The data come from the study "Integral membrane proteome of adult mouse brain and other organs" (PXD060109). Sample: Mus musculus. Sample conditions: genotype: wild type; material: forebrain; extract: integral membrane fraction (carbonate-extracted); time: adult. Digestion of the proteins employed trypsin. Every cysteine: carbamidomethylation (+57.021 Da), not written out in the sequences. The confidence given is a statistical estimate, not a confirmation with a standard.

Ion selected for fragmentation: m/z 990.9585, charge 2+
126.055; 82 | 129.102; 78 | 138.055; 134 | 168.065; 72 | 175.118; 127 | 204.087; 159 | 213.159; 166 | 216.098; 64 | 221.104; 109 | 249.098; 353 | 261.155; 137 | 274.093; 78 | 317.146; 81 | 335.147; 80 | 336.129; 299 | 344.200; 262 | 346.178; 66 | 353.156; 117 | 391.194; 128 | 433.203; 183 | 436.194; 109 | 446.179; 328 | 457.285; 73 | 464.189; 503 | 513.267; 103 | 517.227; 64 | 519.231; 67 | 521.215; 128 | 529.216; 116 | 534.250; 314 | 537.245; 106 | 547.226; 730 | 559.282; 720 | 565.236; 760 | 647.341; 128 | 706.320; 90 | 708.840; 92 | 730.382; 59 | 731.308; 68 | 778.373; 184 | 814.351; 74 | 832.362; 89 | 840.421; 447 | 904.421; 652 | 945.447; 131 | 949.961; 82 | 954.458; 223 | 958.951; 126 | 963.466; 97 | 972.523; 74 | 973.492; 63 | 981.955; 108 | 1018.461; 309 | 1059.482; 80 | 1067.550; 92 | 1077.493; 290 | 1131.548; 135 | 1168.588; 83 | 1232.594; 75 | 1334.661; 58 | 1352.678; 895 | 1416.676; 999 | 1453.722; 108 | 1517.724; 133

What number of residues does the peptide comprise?
Peptide length = 18 residues.

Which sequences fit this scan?
1) (pyro)-QHSQTPSTLNPTM(ox)PASER 99%

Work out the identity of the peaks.
175.12 is y1 +R; 391.19 is y3 +SE; 559.28 is y5 +PA; 706.32 is y6 +M(ox); 904.42 is y8 +PT; 1018.46 is y9 +N; 1131.55 is y10 +L; 1232.59 is y11 +T; 1416.68 is y13 +PS; 708.84 is y13^2; 1517.72 is y14 +T; 249.10 is b2 +(pyro)-QH; 336.13 is b3 +S; 464.19 is b4 +Q; 565.24 is b5 +T; 1077.49 is b10; 840.42 is y8-64; 954.46 is y9-64; 1067.55 is y10-64; 1168.59 is y11-64; 1352.68 is y13-64; 1453.72 is y14-64; 446.18 is b4-18; 547.23 is b5-18; 731.31 is b7-18; 832.36 is b8-18; 945.45 is b9-18; 1059.48 is b10-18; 221.10 is a2; 436.19 is a4; 537.25 is a5; 958.95 is precursor-64^2; 981.96 is precursor-18^2; 216.10 is internal SQ; 317.15 is internal SQT; 335.15 is internal HSQ-18; 353.16 is internal HSQ; 513.27 is internal PSTLN

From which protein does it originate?
Ras/Rap GTPase-activating protein SynGAP (Syngap1, F6SEU4), residues 1133 to 1150.

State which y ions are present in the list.
y1, y3, y5, y6, y8, y9, y10, y11, y13 and y14.